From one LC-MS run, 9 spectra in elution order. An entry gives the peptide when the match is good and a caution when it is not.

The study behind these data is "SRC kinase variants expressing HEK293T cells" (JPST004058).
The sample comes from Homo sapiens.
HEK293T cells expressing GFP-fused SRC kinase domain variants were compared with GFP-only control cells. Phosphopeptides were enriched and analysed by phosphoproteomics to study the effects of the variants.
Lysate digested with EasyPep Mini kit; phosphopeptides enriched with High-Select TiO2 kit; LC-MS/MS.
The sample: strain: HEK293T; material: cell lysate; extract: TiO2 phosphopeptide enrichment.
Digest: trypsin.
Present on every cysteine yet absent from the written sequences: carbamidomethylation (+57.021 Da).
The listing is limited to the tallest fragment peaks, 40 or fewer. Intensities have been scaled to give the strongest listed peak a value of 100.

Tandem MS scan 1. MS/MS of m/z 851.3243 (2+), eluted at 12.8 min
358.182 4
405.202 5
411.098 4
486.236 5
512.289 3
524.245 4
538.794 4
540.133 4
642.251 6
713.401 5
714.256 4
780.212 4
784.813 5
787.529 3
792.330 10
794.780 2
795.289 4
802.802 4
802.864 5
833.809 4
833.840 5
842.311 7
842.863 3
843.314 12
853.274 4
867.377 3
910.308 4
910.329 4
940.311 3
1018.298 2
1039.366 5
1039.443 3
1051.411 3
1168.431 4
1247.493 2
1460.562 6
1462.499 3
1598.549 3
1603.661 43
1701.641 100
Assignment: unidentified

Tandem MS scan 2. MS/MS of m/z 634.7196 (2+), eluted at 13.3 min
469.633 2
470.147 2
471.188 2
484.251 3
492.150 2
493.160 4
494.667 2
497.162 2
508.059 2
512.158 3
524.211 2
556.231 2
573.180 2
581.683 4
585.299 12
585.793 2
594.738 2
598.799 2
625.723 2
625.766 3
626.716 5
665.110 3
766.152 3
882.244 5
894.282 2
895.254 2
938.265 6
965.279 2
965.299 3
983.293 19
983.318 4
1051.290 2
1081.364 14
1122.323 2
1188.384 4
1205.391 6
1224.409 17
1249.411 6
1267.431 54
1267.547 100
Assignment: unknown

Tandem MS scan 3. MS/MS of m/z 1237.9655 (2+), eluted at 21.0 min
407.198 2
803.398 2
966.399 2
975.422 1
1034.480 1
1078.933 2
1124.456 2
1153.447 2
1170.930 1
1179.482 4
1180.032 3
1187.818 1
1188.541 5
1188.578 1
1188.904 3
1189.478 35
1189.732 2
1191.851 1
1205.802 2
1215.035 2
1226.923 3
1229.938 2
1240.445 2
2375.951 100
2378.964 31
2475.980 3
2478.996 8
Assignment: none found

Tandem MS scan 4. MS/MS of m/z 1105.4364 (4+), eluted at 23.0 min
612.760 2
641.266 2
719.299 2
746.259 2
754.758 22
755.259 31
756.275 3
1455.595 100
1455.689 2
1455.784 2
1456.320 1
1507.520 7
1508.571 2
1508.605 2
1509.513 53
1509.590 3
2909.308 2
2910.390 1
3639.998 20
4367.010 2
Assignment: unknown

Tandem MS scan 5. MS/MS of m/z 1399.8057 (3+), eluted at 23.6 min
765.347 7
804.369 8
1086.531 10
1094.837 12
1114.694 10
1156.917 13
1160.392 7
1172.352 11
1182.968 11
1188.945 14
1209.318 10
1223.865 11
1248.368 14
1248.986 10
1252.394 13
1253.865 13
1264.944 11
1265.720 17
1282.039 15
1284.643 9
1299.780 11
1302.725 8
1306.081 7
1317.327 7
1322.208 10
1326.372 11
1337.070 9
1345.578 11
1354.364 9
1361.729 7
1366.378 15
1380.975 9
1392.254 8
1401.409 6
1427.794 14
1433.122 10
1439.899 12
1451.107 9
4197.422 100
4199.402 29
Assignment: unassigned

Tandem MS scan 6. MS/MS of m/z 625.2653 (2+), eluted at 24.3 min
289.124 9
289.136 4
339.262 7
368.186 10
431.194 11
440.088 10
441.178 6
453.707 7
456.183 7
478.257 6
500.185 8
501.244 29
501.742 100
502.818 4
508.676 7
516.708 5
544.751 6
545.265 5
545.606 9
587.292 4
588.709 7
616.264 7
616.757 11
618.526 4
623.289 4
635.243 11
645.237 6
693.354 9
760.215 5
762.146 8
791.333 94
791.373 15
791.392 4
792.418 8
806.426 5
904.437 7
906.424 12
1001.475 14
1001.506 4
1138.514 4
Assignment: none found

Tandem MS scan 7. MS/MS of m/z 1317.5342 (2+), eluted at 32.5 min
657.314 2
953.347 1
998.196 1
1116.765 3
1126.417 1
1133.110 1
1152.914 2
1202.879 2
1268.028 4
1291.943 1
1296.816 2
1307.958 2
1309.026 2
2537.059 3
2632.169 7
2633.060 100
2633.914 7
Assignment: no peptide assigned

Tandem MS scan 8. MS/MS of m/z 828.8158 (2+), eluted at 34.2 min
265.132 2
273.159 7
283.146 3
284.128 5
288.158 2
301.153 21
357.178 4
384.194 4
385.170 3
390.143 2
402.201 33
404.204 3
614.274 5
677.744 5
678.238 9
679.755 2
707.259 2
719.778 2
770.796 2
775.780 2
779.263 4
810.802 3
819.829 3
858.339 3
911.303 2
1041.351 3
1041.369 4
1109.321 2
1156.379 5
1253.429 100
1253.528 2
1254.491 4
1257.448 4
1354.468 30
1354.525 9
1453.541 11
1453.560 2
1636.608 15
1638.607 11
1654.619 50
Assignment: no peptide assigned

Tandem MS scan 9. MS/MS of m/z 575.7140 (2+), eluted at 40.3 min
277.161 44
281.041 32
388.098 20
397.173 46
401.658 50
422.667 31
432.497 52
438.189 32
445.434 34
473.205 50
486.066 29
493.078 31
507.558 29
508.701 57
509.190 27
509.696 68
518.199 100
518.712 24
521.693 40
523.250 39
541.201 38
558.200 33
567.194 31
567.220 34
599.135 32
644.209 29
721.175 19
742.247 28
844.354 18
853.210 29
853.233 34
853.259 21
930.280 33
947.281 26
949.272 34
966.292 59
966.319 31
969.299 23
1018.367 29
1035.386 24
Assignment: no peptide assigned